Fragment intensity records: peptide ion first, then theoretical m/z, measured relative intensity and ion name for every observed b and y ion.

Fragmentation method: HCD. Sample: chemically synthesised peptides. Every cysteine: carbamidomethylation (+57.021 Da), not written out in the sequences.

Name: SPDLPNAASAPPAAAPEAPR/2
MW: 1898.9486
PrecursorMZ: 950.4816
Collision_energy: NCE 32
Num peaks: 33
175.119 11 y1
185.092 43 b2
272.172 48 y2
300.119 567 b3
343.209 78 y3
413.203 173 b4
472.251 4 y4
488.764 118 y10++
510.256 21 b5
569.304 173 y5
624.299 25 b6
638.836 5 y14++
640.341 70 y6
695.336 48 b7
711.378 47 y7
744.384 50 y16++
766.373 43 b8
782.416 16 y8
800.926 5 y17++
853.405 14 b9
879.468 98 y9
924.442 47 b10
976.521 999 y10
1047.558 171 y11
1134.590 289 y12
1189.585 5 b13
1205.627 207 y13
1276.664 90 y14
1331.659 7 b15
1390.707 48 y15
1487.760 329 y16
1600.844 8 y17
1715.871 7 y18

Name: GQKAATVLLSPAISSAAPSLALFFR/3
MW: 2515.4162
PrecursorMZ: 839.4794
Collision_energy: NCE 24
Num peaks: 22
175.119 64 y1
322.187 47 y2
456.257 68 b5
469.256 49 y3
475.777 197 y8++
511.295 84 y9++
569.335 76 b12++
582.340 38 y4
625.877 43 b13++
656.373 95 b7
669.393 66 b14++
748.428 53 b16++
774.433 140 y15++
783.946 66 b17++
882.541 78 b9
950.546 999 y8
969.573 164 b10
1021.583 382 y9
1092.620 155 y10
1137.663 76 b12
1179.652 150 y11
1266.684 219 y12

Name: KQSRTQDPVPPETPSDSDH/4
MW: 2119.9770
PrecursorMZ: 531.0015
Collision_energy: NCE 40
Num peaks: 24
156.077 944 y1
271.104 142 y2
282.147 29 b7+++
329.127 442 y6++
358.136 177 y3
365.204 51 b6++
379.651 51 y7++
422.717 385 b7++
471.244 456 b8++
473.163 141 y4
520.778 999 b9++
521.271 522 b14+++
541.225 45 y10++
560.195 414 y5
569.304 98 b10++
657.247 454 y6
682.352 90 b12++
729.400 28 b6
732.876 27 b13++
758.295 68 y7
844.427 281 b7
941.480 48 b8
984.391 24 y9
1040.548 250 b9

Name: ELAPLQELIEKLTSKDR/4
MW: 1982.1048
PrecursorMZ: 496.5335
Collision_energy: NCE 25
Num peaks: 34
169.096 7 y4+++
175.119 10 y1
243.134 37 b2
253.140 2 y4++
290.146 2 y2
303.664 3 y5++
314.171 8 b3
360.206 5 y6++
363.880 8 y9+++
401.575 21 y10+++
411.224 2 b4
418.241 772 y3
424.253 11 y7++
444.589 14 y11+++
487.275 46 y12+++
488.775 26 y8++
505.273 6 y4
524.308 7 b5
524.970 84 y13+++
545.317 62 y9++
557.321 999 y14+++
581.000 372 y15+++
601.859 38 y10++
606.321 17 y5
652.366 6 b6
666.380 60 y11++
719.405 8 y6
730.409 69 y12++
781.409 7 b7
786.951 37 y13++
835.478 7 y14++
847.490 2 b15++
847.500 2 y7
894.493 4 b8

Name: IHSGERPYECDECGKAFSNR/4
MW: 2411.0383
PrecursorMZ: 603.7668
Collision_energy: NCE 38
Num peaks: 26
175.119 102 y1
251.150 503 b2
338.182 49 b3
361.701 61 y6++
376.194 215 y3
390.212 29 y7++
470.227 191 y8++
470.735 64 b8++
523.262 494 y4
534.748 52 y9++
535.257 77 b9++
592.262 33 y10++
594.299 999 y5
630.602 38 b16+++
672.277 49 y11++
672.786 64 b11++
673.288 50 y16+++
692.295 107 y17+++
721.306 473 y18+++
722.394 72 y6
766.992 42 y19+++
779.416 285 y7
866.856 78 y14++
939.447 120 y8
940.464 50 b8
1081.455 30 y18++

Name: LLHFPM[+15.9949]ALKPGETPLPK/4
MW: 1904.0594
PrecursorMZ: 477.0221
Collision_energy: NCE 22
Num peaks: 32
147.113 84 y1
227.175 136 b2
227.655 344 y4++
244.166 327 y2
278.179 55 y5++
304.681 61 b5++
357.250 49 y3
364.234 153 b3
378.199 357 b6++
413.718 142 b7++
419.737 66 y8++
450.913 334 b12+++
454.302 573 y4
465.595 238 y13+++
470.260 76 b8++
483.785 86 y9++
484.595 336 b13+++
511.303 129 b4
514.618 117 y14+++
516.946 135 b14+++
540.327 112 y10++
554.641 58 b15+++
555.350 41 y5
560.304 427 y15+++
575.845 666 y11++
597.999 999 y16+++
649.363 107 y12++
675.866 404 b12++
726.389 331 b13++
771.423 100 y14++
831.458 76 b15++
838.467 125 y8

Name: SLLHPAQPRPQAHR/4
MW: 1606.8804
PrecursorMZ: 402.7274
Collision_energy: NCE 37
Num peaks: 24
175.119 344 y1
201.123 48 b2
304.667 10 y5++
312.178 28 y2
354.197 4 y9+++
374.211 11 b7++
382.717 5 y6++
383.215 34 y3
386.548 7 y10+++
422.737 45 b8++
431.244 163 y7++
432.234 33 y11+++
451.266 18 b4
495.273 57 y8++
511.274 10 y4
530.792 144 y9++
579.318 999 y10++
608.326 166 y5
647.847 28 y11++
648.862 9 b12++
704.389 13 y12++
747.415 25 b7
844.468 158 b8
861.480 12 y7

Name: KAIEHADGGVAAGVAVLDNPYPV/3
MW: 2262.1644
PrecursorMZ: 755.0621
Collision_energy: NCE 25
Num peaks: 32
118.086 15 y1
215.139 999 y2
378.202 15 y3
440.220 10 b9++
475.255 37 y4
489.754 24 b10++
525.272 43 b11++
560.791 82 b12++
579.325 6 b5
589.298 146 y5
589.302 146 b13++
638.836 169 b14++
650.362 7 b6
674.354 267 b15++
704.325 11 y6
723.889 171 b16++
765.389 14 b7
780.431 66 b17++
817.409 19 y7
837.944 69 b18++
894.966 283 b19++
911.460 8 y19++
916.477 19 y8
943.492 60 b20++
975.981 17 y20++
978.500 16 b10
987.515 22 y9
1025.024 330 b21++
1049.537 13 b11
1120.575 9 b12
1177.596 12 b13
1276.664 8 b14